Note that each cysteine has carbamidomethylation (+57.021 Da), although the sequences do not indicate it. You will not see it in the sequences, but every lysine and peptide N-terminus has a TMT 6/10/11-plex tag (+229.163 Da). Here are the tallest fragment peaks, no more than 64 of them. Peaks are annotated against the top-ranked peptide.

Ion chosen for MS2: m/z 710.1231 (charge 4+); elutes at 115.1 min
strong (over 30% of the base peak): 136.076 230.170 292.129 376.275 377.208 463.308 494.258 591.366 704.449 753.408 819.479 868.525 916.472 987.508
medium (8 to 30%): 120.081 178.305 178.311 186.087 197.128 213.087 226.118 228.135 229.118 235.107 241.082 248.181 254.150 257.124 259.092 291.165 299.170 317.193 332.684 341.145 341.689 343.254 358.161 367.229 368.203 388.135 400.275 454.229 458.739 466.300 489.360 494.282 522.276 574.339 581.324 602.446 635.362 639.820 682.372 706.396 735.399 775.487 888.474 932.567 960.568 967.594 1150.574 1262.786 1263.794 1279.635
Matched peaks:
y1 +K	376.275
y2 +S	463.308
y3 +Q	591.366
y4 +I	704.449
y5 +A	775.487
y7 +GQ	960.568
b1 +H	367.229
b2 +V	466.300
b3 +D	581.324
b3++	291.165
b4 +T	682.372
b4++	341.689
b5 +A	753.408
b5++	377.208
b6 +Y	916.472
b6++	458.739
b7 +A	987.508
b7++	494.258
b8 +Y	1150.574
b9++ +Q	639.820
y3-NH3	574.339
b4-H2O++	332.684
b5-H2O	735.399
b5-H2O++	368.203
a6	888.474
int. GQ	186.087
int. QV	228.135
int. VE	229.118
int. AY	235.107
int. EE-H2O	241.082
int. GQA	257.124
int. EE	259.092
int. YQ	292.129
int. IGQ	299.170
int. VEE	358.161
int. EEE	388.135
Imm-Y	136.076
whole tag	230.170
Match: HVDTAYAYQVEEEIGQAIQSK (very strong, 99%)
Modified residues: only the fixed ones; Molecular formula: C120[13C]8H199N29[15N]2O41; Calculated mass: 2836.4649 Da; Bonds covered: 15 of 20; Order not shown by the fragments: V10-I14, G15-Q16

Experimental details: Organism: Mus musculus. Recorded for this sample: material: jejunal tissue. Digested with trypsin. Peptides were fragmented with HCD and the spectra were recorded on Orbitrap Fusion Lumos.